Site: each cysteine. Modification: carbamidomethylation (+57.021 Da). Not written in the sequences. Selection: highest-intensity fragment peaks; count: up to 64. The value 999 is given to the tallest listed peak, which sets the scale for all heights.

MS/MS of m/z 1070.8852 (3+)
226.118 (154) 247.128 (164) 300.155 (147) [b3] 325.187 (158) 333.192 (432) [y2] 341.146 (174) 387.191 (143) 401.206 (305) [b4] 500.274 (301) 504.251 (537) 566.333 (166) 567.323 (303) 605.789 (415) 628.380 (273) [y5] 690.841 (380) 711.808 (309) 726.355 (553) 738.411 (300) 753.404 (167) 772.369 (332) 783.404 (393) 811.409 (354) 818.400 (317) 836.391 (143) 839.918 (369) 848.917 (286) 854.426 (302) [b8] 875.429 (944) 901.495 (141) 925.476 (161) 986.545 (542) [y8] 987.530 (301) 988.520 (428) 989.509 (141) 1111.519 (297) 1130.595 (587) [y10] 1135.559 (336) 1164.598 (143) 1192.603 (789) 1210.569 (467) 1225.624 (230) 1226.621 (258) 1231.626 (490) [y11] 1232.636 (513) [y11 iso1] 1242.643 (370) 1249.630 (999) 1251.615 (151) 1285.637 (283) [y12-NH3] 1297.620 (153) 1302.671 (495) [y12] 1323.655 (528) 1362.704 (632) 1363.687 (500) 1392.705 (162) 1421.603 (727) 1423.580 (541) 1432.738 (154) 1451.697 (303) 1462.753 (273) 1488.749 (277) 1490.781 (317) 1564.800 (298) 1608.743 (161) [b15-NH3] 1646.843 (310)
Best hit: VEATPQDIIAWTEGNALVATGSPFNPVVWK
ID confidence: probable, 90%
Modified residues: none; Elemental formula: C148H224N36O44; Precursor error: -1.9 ppm; Explained intensity: 20%; Backbone bonds with an ion: 9 of 29; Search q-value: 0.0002; Source protein: NAD-dependent malic enzyme (maeA, Q8XAS9); Location: 423-452; Observed mass: 3209.634 Da
Likely also present: PVQIQGGDDSNVIGAIGGAVLGGFLGNTVGGGTGR, 3+, precursor 1070.89. Ions: 325.187: b3; 504.251: y6; 566.333: b5; 875.429: y10; 988.520: y11; 1192.603: y13; 1210.569: b12; 1249.630: y14; 1323.655: b13; 1362.704: y15; 1564.800: b16

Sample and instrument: This sample is of Escherichia coli origin. The sample: material: cells; extract: insoluble protein aggregates (detergent-washed pellet). Protein digestion was performed with trypsin. The experiment used Q Exactive HF as its mass spectrometer.